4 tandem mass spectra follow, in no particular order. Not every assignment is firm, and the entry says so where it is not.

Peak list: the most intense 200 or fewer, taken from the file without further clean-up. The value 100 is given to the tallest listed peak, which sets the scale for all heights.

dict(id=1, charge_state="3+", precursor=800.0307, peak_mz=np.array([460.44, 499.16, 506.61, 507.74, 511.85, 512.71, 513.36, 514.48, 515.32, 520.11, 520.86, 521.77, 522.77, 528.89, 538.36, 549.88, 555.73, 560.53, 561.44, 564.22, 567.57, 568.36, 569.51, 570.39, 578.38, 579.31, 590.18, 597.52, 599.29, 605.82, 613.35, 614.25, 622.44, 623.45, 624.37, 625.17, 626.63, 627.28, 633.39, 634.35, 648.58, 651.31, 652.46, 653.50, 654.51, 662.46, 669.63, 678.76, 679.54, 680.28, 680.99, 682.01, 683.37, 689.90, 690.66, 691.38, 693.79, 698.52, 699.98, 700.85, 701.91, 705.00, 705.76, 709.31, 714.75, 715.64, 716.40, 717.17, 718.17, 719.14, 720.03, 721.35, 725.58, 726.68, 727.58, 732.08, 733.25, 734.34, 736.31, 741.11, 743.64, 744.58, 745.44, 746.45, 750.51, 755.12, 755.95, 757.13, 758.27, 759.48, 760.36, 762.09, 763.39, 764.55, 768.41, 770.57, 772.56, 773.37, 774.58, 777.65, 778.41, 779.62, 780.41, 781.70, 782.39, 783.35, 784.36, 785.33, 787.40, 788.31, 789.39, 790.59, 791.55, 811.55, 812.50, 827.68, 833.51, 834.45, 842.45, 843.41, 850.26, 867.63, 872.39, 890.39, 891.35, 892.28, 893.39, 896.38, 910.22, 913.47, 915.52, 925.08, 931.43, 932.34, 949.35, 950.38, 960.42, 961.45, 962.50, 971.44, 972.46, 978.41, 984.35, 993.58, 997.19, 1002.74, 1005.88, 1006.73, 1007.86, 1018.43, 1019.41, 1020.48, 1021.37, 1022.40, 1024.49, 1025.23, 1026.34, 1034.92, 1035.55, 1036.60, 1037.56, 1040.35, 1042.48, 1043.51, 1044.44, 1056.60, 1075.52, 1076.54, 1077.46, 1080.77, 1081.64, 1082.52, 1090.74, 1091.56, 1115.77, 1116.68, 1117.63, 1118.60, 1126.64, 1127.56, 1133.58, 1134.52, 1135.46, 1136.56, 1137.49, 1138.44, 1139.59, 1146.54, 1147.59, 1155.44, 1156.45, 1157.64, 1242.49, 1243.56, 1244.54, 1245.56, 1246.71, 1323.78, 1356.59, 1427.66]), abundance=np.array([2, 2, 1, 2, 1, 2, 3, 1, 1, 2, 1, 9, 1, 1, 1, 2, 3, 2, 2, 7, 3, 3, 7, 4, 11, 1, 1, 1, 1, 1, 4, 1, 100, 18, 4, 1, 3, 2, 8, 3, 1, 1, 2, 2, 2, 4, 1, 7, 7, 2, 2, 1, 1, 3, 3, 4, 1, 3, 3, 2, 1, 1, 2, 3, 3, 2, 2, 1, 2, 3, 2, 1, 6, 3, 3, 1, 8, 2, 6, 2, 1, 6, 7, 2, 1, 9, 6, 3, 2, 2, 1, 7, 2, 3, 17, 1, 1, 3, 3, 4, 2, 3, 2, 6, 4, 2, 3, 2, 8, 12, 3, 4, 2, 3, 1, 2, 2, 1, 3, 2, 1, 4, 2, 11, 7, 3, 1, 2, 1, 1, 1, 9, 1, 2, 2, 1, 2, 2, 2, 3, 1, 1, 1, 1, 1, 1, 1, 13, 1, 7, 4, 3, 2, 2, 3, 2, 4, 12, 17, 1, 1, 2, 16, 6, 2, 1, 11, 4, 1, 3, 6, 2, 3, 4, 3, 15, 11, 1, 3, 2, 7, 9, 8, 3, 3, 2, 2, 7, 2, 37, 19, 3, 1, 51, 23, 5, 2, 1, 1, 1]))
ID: not identified

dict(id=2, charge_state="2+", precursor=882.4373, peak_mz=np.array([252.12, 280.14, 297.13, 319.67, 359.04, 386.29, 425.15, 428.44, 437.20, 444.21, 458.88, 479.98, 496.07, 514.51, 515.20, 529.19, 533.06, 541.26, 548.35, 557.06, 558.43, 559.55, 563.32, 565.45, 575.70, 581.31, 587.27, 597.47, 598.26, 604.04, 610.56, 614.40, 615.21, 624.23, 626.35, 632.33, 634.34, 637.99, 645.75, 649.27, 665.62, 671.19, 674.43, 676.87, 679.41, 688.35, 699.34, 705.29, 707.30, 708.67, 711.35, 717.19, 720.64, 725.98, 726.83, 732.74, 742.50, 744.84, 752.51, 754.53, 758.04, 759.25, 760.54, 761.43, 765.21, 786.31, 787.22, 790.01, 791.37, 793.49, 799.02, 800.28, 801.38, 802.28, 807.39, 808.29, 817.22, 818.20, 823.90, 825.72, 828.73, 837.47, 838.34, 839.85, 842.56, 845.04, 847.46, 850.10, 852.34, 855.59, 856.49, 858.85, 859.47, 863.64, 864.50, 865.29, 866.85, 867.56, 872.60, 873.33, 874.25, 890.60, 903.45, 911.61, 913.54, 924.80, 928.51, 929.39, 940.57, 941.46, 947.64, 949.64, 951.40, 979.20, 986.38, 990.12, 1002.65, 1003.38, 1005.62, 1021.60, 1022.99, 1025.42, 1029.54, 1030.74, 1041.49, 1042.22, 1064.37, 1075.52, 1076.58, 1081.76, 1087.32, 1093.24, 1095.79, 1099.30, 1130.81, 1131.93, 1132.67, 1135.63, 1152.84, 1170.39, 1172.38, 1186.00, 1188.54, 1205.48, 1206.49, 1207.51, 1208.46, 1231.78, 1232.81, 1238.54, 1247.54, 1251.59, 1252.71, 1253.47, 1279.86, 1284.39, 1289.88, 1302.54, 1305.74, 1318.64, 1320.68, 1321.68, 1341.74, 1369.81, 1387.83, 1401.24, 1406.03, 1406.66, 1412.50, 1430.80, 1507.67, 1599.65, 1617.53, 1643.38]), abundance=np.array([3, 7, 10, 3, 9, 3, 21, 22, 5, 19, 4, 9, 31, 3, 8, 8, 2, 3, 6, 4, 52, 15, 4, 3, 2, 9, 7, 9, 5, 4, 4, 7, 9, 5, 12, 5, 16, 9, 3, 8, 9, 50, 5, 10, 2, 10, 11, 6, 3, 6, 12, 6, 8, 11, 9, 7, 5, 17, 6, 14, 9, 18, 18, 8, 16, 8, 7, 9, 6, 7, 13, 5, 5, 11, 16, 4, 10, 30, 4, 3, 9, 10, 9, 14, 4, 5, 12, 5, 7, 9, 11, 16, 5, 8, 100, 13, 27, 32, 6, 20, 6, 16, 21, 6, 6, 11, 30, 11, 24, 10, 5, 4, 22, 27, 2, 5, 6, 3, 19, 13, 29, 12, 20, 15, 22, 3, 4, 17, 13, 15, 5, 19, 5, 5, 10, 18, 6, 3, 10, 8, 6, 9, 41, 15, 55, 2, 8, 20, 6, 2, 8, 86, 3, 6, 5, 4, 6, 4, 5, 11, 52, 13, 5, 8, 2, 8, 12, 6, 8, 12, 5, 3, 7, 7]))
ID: AADTSSTTTDAAINPSIK
Confidence: 99%
Competing matches: nothing close
Peaks accounted for:
359.04 → b4
444.21 → y4
541.26 → y5-NH3
558.43 → y5
559.55 → y5 iso1
634.34 → b7
671.19 → y6
707.30 → a8
717.19 → b8-H2O
742.50 → y7
818.20 → b9-H2O
873.33 → p-H2O 2+
928.51 → y9
929.39 → y9 iso1
951.40 → b10
1029.54 → y10
1075.52 → b12-H2O
1076.58 → b12-H2O iso1
1188.54 → b13-H2O
1206.49 → b13
1207.51 → b13 iso1
1231.78 → y12
1232.81 → y12 iso1
1302.54 → b14-H2O
1318.64 → y13
1320.68 → b14
1321.68 → b14 iso1
1599.65 → b17-H2O

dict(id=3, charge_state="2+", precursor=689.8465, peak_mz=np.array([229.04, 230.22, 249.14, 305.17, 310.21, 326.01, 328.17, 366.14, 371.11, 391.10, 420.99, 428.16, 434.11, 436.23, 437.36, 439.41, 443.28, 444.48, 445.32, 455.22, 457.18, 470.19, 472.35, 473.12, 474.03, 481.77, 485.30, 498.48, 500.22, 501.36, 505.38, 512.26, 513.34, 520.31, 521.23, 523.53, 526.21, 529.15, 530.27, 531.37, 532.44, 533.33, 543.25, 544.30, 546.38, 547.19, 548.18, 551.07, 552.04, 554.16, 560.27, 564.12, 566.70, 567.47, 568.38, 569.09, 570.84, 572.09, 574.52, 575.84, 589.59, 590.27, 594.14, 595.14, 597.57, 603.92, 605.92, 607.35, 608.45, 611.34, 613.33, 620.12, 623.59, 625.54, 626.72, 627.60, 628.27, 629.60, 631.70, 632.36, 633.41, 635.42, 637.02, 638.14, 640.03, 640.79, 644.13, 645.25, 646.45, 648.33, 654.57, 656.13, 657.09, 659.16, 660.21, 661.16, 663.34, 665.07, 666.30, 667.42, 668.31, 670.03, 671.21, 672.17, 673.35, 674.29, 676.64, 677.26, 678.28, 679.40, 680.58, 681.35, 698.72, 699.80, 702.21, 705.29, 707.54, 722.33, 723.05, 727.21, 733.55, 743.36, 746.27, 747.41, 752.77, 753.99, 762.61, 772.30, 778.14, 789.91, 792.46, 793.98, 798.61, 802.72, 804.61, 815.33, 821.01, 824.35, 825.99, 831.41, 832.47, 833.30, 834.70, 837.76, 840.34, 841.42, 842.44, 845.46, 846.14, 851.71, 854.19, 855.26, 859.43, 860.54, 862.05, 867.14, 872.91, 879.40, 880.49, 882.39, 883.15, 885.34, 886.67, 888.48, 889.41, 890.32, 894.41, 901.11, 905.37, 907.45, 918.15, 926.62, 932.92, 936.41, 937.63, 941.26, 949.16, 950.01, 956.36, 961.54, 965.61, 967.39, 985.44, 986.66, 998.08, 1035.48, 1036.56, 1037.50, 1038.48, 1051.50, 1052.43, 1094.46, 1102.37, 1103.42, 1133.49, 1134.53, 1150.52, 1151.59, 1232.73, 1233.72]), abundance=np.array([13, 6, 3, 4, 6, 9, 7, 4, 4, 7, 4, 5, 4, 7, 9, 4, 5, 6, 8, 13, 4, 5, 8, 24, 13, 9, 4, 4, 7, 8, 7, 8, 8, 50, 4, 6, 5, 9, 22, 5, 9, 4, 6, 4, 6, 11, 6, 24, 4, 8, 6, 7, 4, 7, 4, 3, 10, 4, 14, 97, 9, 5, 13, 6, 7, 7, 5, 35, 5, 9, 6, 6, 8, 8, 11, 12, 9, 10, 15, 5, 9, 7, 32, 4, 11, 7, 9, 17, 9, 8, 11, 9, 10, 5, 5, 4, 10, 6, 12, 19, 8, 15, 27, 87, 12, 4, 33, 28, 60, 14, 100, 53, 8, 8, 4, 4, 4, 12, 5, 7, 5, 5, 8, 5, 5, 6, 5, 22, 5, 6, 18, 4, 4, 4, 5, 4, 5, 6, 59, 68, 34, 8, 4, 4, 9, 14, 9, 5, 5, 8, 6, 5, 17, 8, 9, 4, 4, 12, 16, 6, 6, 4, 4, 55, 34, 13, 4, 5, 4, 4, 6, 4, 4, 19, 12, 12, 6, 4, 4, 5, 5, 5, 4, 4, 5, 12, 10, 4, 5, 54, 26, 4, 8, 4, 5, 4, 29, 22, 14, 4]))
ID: VEVN[+0.9840]GSNASPLYK
Confidence: 98%
Competing matches: nothing close
Peaks accounted for:
229.04 → b2
328.17 → b3
500.22 → b5
520.31 → y4
521.23 → y4 iso1
575.84 → y11 2+
590.27 → y5-NH3
607.35 → y5
608.45 → y5 iso1
678.28 → y6
679.40 → y6 iso1
680.58 → p-H2O 2+
772.30 → b8
792.46 → y7
841.42 → b9-H2O
842.44 → b9-H2O iso1
859.43 → b9
860.54 → b9 iso1
879.40 → y8
936.41 → y9
956.36 → b10
1051.50 → y10
1133.49 → y11-NH3
1134.53 → y11-NH3 iso1
1150.52 → y11
1151.59 → y11 iso1

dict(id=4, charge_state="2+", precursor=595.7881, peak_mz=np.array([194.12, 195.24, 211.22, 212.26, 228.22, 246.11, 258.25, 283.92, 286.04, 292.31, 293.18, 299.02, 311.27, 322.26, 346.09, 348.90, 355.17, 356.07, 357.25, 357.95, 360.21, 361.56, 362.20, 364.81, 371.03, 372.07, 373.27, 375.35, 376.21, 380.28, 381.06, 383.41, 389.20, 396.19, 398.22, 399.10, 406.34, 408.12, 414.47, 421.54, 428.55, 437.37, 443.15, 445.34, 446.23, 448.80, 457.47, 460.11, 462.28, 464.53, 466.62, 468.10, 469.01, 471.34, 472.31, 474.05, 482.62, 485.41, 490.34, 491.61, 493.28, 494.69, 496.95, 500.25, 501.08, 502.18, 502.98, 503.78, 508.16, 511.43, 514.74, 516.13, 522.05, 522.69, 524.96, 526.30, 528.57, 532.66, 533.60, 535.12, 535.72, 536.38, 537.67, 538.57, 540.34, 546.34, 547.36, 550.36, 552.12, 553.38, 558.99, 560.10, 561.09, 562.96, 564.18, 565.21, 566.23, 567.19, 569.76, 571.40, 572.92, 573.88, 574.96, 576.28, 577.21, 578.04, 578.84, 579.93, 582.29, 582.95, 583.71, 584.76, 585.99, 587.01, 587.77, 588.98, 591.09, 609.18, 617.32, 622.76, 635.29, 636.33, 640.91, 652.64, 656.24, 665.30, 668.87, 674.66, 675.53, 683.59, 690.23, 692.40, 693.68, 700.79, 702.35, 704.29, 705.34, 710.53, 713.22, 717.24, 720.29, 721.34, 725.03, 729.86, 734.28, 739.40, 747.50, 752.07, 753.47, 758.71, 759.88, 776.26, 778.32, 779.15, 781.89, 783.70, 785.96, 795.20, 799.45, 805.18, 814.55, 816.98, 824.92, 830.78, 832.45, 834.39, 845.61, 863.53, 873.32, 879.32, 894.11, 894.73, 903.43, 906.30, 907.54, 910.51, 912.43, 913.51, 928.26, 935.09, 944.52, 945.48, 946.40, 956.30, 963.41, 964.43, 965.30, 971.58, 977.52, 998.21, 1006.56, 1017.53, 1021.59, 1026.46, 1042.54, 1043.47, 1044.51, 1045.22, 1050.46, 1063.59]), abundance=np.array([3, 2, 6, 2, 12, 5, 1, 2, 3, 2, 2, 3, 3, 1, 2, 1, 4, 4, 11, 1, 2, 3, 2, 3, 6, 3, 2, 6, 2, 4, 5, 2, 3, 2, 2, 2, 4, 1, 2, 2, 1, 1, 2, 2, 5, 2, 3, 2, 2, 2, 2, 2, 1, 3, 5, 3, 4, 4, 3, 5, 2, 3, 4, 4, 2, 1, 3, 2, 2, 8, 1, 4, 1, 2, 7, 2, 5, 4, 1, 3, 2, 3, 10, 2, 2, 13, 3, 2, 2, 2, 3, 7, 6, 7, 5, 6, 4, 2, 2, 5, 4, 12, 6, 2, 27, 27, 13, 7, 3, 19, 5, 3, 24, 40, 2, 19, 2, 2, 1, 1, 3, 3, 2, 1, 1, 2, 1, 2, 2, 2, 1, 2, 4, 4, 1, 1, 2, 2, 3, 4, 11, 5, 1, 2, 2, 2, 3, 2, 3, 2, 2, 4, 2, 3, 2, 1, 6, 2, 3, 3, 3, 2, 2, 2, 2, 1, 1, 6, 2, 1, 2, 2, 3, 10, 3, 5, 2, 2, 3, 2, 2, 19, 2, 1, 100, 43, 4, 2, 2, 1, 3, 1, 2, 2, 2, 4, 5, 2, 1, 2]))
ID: VQGWETEDVK
Confidence: 99%
Competing matches: nothing close
Peaks accounted for:
228.22 → b2 or y2-H2O
246.11 → y2
471.34 → b4
490.34 → y4
546.34 → y9 2+
587.01 → p-H2O 2+
720.29 → y6
721.34 → y6 iso1
906.30 → y7
945.48 → b8 or y8-H2O
963.41 → y8
964.43 → y8 iso1
1026.46 → b9-H2O
1044.51 → b9

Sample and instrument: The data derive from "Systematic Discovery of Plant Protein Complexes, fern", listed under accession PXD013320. Material from Ceratopteris richardii was analysed. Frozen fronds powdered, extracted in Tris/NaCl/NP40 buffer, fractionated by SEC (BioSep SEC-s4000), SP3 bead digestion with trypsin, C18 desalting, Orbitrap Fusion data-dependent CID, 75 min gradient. Digestion was done with trypsin. MS instrument: Orbitrap Fusion. Fragment tolerance: 0.5 m/z.